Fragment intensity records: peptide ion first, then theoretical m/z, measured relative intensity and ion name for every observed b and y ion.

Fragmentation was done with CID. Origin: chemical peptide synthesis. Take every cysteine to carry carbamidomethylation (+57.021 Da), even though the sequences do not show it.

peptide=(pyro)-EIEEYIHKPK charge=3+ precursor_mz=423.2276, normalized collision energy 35
225.123	23	b2
244.166	2	y2
255.163	2	y4(2+)
311.705	9	y5(2+)
354.166	10	b3
372.261	2	y3
393.237	45	y6(2+)
448.711	24	b7(2+)
457.758	100	y7(2+)
483.209	3	b4
509.319	3	y4
522.280	85	y8(2+)
561.285	1	b9(2+)

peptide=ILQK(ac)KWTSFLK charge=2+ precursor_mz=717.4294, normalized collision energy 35
227.175	4	b2
260.197	8	y2
327.221	1	b5(2+)
355.234	11	b3
407.265	9	y3
455.263	1	y7(2+)
470.784	1	b7(2+)
494.297	27	y4
514.300	2	b8(2+)
525.340	28	b4
540.316	10	y8(2+)
587.835	7	b9(2+)
595.345	100	y5
604.345	42	y9(2+)
644.377	4	b10(2+)
653.434	27	b5
660.887	68	y10(2+)
781.424	92	y6
839.514	25	b6
909.519	65	y7
940.561	18	b7
1027.594	10	b8
1079.625	56	y8
1174.662	18	b9
1207.683	34	y9
1287.746	31	b10
1320.767	1	y10

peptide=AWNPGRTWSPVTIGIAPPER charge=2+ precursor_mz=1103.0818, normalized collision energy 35
401.214	2	y3
469.219	1	b4
498.267	44	y4
569.304	21	y5
577.281	4	b10(2+)
618.851	2	y12(2+)
626.815	2	b11(2+)
677.339	2	b12(2+)
682.388	19	y6
711.891	6	y13(2+)
733.881	2	b13(2+)
739.410	37	y7
762.391	4	b14(2+)
783.390	8	b7
818.933	2	b15(2+)
840.465	7	y15(2+)
852.494	15	y8
854.452	2	b16(2+)
868.976	6	y16(2+)
902.978	5	b17(2+)
917.502	73	y17(2+)
951.505	6	b18(2+)
953.541	27	y9
969.469	12	b8
974.524	20	y18(2+)
1016.026	4	b19(2+)
1052.610	8	y10
1056.501	19	b9
1067.563	12	y19(2+)
1149.663	70	y11
1236.695	49	y12
1252.622	10	b11
1353.670	7	b12
1422.774	49	y13
1466.754	11	b13
1523.822	69	y14
1636.859	26	b15
1679.923	40	y15
1707.897	100	b16

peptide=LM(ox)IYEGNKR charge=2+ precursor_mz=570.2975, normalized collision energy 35
175.119	3	y1
261.127	29	b2
303.214	2	y2
374.211	15	b3
383.696	5	y6(2+)
417.257	3	y3
440.238	32	y7(2+)
474.278	31	y4
513.755	32	y8(2+)
537.274	11	b4
603.321	32	y5
666.317	5	b5
766.384	75	y6
837.381	1	b7
879.468	100	y7
965.476	3	b8